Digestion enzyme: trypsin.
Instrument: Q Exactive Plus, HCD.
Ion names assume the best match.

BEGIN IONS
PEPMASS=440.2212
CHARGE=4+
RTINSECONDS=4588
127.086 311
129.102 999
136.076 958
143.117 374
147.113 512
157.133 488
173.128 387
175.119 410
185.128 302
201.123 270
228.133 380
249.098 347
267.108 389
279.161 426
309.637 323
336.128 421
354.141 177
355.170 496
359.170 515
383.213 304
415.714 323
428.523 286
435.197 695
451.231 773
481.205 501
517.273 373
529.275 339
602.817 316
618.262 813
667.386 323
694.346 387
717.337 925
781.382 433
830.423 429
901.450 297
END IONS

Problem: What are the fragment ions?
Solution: 129.10: y1-H2O; 147.11: y1; 157.13: int. AI-CO; 185.13: int. AI; 228.13: int. GVA; 249.10: b2-H2O; 267.11: b2; 309.64: y5^2; 336.13: b3-H2O; 354.14: b3; 359.17: y6^2; 415.71: y7^2; 435.20: b4-H2O; 451.23: y8^2; 481.21: y4; 529.28: y10^2; 618.26: y5; 694.35: y13-NH3^2; 717.34: y6; 830.42: y7; 901.45: y8

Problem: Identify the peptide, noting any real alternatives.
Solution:
#1 EHSVFTGVAIVHC[+57.0215]SSK: 0.99

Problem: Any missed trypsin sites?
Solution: Zero missed sites.